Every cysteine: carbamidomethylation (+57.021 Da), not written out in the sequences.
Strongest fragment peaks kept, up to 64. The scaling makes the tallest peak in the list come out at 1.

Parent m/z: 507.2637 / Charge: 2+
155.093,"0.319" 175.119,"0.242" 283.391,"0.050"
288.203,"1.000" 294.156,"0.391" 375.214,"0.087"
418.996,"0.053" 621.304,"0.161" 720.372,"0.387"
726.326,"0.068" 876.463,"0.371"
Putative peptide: HK(fo)VSMDLR (0.90)
PTMs: formylation on K2; Calculated monoisotopic mass: 1012.5124 Da; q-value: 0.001; From protein: Troponin I, slow skeletal muscle (Tnni1, Q9WUZ5); Location: 132-139; Neutral mass: 1012.513 Da
Interpreted peaks: 175.119 is y1; 288.203 is y2; 621.304 is y5; 720.372 is y6; 876.463 is y7; 294.156 is b2; 726.326 is b6; 375.214 is b3-18

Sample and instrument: Biological source: Mus musculus. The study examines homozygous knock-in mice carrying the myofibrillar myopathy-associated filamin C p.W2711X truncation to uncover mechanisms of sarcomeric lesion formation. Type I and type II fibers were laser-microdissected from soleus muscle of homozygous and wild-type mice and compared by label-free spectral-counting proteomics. The sample: material: soleus muscle fiber sarcoplasm, laser-microdissected; extract: tryptic digest. The digesting enzyme was trypsin. The data come from Q Exactive.